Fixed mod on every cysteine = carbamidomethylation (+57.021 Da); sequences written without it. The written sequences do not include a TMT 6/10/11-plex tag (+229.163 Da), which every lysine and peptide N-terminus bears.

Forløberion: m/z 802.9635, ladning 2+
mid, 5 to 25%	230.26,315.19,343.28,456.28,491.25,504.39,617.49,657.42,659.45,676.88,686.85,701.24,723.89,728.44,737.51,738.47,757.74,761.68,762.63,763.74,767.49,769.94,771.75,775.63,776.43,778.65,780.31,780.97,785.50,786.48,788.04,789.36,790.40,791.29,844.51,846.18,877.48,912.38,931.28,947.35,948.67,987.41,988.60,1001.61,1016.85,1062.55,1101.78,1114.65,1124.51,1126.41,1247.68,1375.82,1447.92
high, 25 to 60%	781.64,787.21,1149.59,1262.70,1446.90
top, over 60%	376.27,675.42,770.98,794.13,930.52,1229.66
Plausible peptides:
1) LISNASDALDK (secure)
Elemental formula: C64[13C]8H123N15[15N]2O23; Monoisotopic mass: 1603.9187 Da; Precursor error: -3.9 ppm; Intensity explained: 51%; Measured neutral mass: 1603.912 Da; Peptide ends: one end was not made by the enzyme
Annotation:
mz,ion
376.27,y1+
491.25,y2+
675.42,y4+
790.40,y5+
877.48,y6+
948.67,y7+
1062.55,y8+
1149.59,y9+
1262.70,y10+
343.28,b1+
456.28,b2+
657.42,b4+
728.44,b5+
930.52,b7+
1001.61,b8+
1114.65,b9+
1229.66,b10+
315.19,a1+
794.13,parent-H2O++
791.29,y5+ 13C

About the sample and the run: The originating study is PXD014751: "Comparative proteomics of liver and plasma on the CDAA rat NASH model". Sample from Rattus norvegicus. Sample details: strain: Han Wistar (RjHan:WI); time: 12 weeks on diet; diet: CDAA and CSAA animals mixed in one TMT plex. The proteins had been digested by trypsin. Precursors were fragmented using CID; instrument: Orbitrap Fusion Lumos. The fragment scans are low resolution (about ±0.5 m/z).